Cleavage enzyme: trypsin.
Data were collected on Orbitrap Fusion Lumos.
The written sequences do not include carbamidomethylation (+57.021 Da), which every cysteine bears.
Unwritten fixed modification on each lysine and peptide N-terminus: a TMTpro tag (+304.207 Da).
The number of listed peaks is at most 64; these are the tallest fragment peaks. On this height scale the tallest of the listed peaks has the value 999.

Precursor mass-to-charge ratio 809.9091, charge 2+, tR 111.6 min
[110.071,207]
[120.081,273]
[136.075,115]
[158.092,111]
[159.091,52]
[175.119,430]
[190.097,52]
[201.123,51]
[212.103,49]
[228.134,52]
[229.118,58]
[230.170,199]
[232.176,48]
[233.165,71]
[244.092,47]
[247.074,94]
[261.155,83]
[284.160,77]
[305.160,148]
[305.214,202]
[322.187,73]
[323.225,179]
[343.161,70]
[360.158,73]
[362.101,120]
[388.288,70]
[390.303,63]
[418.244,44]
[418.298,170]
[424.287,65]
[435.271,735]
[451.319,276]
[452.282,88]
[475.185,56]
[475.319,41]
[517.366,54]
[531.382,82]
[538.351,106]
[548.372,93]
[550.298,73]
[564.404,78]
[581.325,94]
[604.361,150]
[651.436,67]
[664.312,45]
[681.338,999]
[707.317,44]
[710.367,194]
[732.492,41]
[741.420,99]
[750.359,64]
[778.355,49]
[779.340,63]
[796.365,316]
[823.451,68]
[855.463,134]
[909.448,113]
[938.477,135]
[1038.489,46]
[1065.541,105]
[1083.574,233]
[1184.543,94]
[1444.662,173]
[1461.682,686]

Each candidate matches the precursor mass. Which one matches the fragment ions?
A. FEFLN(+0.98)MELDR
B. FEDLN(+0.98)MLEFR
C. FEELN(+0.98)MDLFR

C fits best. Matched ions (b and y): 5 for A, 5 for B and 14 for C.

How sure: 99%
Ion assignments: 175.12 [y1], 322.19 [y2], 435.27 [y3], 550.30 [y4], 681.34 [y5], 796.37 [y6], 909.45 [y7], 1038.49 [y8], 452.28 [b1], 581.33 [b2], 710.37 [b3], 823.45 [b4], 938.48 [b5], 1184.54 [b7], 158.09 [y1-17], 305.16 [y2-17], 418.24 [y3-17], 664.31 [y5-17], 778.36 [y6-18], 779.34 [y6-17], 424.29 [a1], 201.12 [int. LN(+0.98)-28], 229.12 [int. LN(+0.98)], 247.07 [int. N(+0.98)M], 360.16 [int. LN(+0.98)M], 362.10 [int. N(+0.98)MD], 475.19 [int. LN(+0.98)MD], 120.08 [F immonium], 305.21 [intact tag]